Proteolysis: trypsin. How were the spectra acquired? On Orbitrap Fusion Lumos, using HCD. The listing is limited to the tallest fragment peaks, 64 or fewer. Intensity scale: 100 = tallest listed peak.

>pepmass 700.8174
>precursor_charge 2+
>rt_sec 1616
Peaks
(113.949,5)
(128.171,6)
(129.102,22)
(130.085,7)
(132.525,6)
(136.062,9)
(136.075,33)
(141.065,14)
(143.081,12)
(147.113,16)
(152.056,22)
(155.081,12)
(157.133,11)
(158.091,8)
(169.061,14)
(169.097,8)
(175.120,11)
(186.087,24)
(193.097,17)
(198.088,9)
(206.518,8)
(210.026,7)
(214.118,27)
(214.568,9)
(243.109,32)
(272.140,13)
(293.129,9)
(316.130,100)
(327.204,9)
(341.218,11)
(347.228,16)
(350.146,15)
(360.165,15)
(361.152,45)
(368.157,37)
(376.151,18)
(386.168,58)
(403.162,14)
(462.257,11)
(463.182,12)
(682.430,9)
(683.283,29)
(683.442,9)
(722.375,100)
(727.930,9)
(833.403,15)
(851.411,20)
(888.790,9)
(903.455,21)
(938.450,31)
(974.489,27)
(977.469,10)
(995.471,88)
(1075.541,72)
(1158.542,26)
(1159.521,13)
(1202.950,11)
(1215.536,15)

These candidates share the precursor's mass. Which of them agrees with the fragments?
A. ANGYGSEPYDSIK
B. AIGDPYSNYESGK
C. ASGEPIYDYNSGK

Answer: A

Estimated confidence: 0.99
Marked peaks:
722.375 y6
995.471 y9
136.075 immonium Y
243.109 b3
938.450 y8
1158.542 y10
186.087 b2
129.102 y1-H2O
851.411 y7
376.151 int(PYD)
147.113 y1
347.228 y3
833.403 y7-H2O
169.061 b2-NH3
463.182 int(PYDS)
462.257 y4
977.469 y9-H2O
158.091 a2
130.085 y1-NH3